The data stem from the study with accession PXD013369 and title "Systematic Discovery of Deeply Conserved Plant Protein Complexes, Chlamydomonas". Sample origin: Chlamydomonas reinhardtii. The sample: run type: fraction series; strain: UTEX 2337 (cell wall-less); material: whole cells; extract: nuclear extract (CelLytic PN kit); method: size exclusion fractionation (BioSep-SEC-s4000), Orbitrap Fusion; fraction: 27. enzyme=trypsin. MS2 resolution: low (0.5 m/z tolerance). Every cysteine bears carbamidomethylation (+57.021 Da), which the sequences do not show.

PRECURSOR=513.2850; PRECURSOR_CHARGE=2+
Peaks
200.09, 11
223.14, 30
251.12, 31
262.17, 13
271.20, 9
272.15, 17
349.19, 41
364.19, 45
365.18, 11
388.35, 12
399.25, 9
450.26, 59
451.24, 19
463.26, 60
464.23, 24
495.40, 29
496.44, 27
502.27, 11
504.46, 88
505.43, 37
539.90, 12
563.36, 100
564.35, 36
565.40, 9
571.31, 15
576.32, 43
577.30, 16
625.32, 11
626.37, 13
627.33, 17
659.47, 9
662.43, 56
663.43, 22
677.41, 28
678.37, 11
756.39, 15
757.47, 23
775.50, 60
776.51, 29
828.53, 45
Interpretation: SYLVLTSSR
Confidence: confident, 99%
Not ruled out: none
Mods: none
Theoretical neutral mass: 1024.5553 Da
Error: +0.1 ppm
Intensity explained: 75%
Bonds covered: 6 of 8
Source protein: Sulfotransferase (CHLRE_08g361300v5, A0A2K3DGJ2)
Protein positions: 218-226
Order taken from the database: S1-Y2, S8-R9
Labelled peaks: 223.14: a2; 251.12: b2; 262.17: y2; 349.19: y3; 364.19: b3; 365.18: b3 13C; 388.35: y7++; 450.26: y4; 451.24: y4 13C; 463.26: b4; 464.23: b4 13C; 504.46: precursor-H2O++; 563.36: y5; 564.35: y5 13C; 576.32: b5; 577.30: b5 13C; 659.47: b6-H2O; 662.43: y6; 663.43: y6 13C; 677.41: b6; 678.37: b6 13C; 757.47: y7-H2O; 775.50: y7; 776.51: y7 13C